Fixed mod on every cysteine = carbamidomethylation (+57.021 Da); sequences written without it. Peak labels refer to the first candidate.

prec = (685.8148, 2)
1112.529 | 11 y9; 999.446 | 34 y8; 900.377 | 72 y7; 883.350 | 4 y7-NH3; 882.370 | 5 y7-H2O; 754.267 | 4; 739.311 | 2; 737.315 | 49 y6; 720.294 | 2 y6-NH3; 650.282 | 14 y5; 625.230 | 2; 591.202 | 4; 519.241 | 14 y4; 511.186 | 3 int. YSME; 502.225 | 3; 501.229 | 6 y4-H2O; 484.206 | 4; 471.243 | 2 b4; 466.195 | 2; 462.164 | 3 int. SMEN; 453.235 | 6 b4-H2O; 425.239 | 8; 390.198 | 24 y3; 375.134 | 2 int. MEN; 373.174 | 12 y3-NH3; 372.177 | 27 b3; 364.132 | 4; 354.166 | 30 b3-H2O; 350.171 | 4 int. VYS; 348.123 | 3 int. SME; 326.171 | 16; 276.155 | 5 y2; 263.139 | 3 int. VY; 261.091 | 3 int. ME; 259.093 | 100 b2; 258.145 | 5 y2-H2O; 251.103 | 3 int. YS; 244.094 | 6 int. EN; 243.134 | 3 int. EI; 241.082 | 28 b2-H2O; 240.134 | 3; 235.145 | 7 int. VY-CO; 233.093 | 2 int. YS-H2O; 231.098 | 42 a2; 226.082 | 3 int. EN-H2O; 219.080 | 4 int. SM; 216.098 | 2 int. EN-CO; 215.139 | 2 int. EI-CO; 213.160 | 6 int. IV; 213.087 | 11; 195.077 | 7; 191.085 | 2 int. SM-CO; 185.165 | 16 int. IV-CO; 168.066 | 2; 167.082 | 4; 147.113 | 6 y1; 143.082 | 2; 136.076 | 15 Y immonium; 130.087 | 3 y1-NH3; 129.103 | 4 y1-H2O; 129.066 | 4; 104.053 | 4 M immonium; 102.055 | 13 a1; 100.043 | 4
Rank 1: EEIVYSMENEK (confidence 99%)
Chemical formula: C58H91N13O23S
Calculated mass: 1369.6071 Da
Share of listed intensity explained: 88%
Bonds covered: 9 of 10
Observed mass: 1369.615 Da

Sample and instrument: The sample was digested using trypsin. The data were collected using HCD fragmentation.